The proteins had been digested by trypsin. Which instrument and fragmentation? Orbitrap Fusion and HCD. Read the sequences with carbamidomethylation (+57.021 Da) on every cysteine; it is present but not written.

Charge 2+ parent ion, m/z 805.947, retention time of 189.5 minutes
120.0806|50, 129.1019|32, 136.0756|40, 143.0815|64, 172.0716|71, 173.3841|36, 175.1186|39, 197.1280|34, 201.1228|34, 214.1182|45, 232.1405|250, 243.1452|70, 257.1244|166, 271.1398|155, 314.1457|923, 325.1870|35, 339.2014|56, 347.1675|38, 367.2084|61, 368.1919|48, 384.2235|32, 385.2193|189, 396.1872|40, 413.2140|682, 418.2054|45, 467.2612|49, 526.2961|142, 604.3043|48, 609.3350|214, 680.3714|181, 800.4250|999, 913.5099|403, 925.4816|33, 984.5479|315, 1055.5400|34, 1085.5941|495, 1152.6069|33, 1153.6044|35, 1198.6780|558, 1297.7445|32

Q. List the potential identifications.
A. (carb)-VNGVLTALPVSVADGR - highly likely, 90%

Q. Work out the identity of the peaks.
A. y8 = 800.4250; b3 = 314.1457; b4 = 413.2140; y12 = 1198.6780; y11 = 1085.5941; y9 = 913.5099; y10 = 984.5479; y2 = 232.1405; b6-H2O = 609.3350; a4 = 385.2193; b7-H2O = 680.3714; b2 = 257.1244; int. NGV = 271.1398; b5 = 526.2961; int. NG = 172.0716; b1 = 143.0815; y6 = 604.3043; y4 = 418.2054; b4-NH3 = 396.1872; y1 = 175.1186; y3 = 347.1675; int. PV = 197.1280; y13 = 1297.7445; int. NGVL = 384.2235

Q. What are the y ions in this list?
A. y1, y2, y3, y4, y6, y8, y9, y10, y11, y12 and y13.

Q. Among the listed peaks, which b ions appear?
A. b1, b2, b3, b4 and b5.